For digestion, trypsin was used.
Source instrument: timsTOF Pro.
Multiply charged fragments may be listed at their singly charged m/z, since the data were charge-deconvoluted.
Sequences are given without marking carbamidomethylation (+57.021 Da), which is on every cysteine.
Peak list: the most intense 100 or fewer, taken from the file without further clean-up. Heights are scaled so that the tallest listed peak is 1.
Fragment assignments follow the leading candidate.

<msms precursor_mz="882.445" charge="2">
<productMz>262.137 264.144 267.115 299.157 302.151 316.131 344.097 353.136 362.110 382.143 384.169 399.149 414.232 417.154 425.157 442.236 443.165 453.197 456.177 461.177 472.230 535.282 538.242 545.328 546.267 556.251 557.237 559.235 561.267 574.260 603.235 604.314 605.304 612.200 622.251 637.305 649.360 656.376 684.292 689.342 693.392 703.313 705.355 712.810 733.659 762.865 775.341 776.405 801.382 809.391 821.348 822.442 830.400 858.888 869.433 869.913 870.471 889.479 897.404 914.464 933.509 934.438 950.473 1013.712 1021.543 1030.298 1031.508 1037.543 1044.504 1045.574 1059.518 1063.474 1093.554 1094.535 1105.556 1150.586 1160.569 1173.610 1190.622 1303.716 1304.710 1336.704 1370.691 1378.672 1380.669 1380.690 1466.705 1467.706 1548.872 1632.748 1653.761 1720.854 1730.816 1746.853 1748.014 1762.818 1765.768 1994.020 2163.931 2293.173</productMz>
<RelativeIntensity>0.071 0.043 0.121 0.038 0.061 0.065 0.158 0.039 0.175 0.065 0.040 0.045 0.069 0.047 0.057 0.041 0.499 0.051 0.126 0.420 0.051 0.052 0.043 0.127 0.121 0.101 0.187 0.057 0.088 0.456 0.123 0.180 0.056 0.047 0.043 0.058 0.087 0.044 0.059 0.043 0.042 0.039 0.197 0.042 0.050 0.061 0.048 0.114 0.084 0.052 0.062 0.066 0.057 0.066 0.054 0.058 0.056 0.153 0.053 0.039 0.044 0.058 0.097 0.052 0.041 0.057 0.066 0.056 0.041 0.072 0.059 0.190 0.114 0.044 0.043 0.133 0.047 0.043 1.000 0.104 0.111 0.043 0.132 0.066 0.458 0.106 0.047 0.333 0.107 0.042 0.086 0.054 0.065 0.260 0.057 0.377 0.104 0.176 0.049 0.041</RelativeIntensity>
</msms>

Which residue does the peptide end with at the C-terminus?
Lysine, i.e. K.

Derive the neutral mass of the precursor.
1762.875 Da, i.e. (m/z − 1.00728) × 2.

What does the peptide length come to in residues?
Peptide length = 16 residues.

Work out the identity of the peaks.
604.314 y5 | 705.355 y6 | 776.405 y7 | 889.479 y8 | 1093.554 y10 | 1190.622 y11 | 1303.716 y12 | 362.110 b3 | 461.177 b4 | 574.260 b5 | 1059.518 b10 | 1160.569 b11 | 1173.610 y11-NH3 | 344.097 b3-H2O | 443.165 b4-H2O | 556.251 b5-H2O | 557.237 b5-NH3 | 546.267 a5 | 414.232 int(NSVL) | 1304.710 y12 iso1

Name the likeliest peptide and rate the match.
CNSVLPGFIATPMTQK
How sure: almost certain, 99%

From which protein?
(3R)-3-hydroxyacyl-CoA dehydrogenase (Hsd17b8, P50171), residues 192 to 207.

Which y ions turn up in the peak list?
y5, y6, y7, y8, y10, y11 and y12.

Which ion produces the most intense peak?
m/z 1190.622 is identified as y11, representing the last 11 residues (PGFIATPMTQK), charge 1+.